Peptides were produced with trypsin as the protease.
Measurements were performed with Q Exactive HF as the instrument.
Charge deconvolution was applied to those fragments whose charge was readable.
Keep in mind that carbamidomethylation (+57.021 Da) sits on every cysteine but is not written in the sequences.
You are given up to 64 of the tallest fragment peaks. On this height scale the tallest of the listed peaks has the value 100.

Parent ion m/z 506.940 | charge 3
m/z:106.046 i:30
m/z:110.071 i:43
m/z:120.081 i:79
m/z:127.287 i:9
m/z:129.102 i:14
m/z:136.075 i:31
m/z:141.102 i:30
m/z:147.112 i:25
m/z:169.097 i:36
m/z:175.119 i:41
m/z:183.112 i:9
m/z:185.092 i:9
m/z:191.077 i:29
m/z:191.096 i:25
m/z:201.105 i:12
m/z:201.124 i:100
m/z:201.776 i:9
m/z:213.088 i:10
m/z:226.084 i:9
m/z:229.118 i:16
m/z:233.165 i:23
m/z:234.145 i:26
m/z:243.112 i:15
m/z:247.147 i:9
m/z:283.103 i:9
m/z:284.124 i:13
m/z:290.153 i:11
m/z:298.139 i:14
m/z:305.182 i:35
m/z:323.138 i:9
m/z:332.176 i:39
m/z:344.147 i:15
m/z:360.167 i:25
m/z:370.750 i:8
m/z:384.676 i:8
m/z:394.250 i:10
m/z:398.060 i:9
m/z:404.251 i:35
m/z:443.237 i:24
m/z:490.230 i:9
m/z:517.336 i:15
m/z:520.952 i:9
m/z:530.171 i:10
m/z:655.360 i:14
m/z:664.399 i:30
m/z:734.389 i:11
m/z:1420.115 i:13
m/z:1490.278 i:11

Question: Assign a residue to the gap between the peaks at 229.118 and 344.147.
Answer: The gap amounts to 115.029; the matching residue is aspartate (D) at residue mass 115.027.

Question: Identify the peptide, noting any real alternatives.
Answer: DLDPAETLFIVASK, probability 0.99

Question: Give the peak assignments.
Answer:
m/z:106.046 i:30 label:n/a
m/z:110.071 i:43 label:n/a
m/z:120.081 i:79 label:immonium F
m/z:127.287 i:9 label:n/a
m/z:129.102 i:14 label:y1-H2O
m/z:136.075 i:31 label:n/a
m/z:141.102 i:30 label:n/a
m/z:147.112 i:25 label:y1
m/z:169.097 i:36 label:n/a
m/z:175.119 i:41 label:n/a
m/z:183.112 i:9 label:n/a
m/z:185.092 i:9 label:n/a
m/z:191.077 i:29 label:n/a
m/z:191.096 i:25 label:n/a
m/z:201.105 i:12 label:n/a
m/z:201.124 i:100 label:a2
m/z:201.776 i:9 label:n/a
m/z:213.088 i:10 label:n/a
m/z:226.084 i:9 label:n/a
m/z:229.118 i:16 label:b2
m/z:233.165 i:23 label:n/a
m/z:234.145 i:26 label:y2
m/z:243.112 i:15 label:n/a
m/z:247.147 i:9 label:n/a
m/z:283.103 i:9 label:n/a
m/z:284.124 i:13 label:int DPA
m/z:290.153 i:11 label:n/a
m/z:298.139 i:14 label:int PAE
m/z:305.182 i:35 label:y3
m/z:323.138 i:9 label:n/a
m/z:332.176 i:39 label:n/a
m/z:344.147 i:15 label:b3
m/z:360.167 i:25 label:n/a
m/z:370.750 i:8 label:n/a
m/z:384.676 i:8 label:n/a
m/z:394.250 i:10 label:n/a
m/z:398.060 i:9 label:n/a
m/z:404.251 i:35 label:y4
m/z:443.237 i:24 label:n/a
m/z:490.230 i:9 label:n/a
m/z:517.336 i:15 label:y5
m/z:520.952 i:9 label:n/a
m/z:530.171 i:10 label:n/a
m/z:655.360 i:14 label:n/a
m/z:664.399 i:30 label:y6
m/z:734.389 i:11 label:n/a
m/z:1420.115 i:13 label:n/a
m/z:1490.278 i:11 label:n/a

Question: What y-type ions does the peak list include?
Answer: y1, y2, y3, y4, y5 and y6.

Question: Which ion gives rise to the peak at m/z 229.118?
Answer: The peak at m/z 229.118 belongs to b2, i.e. the first 2 residues (DL), charge 1+.

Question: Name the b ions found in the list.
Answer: b2 and b3.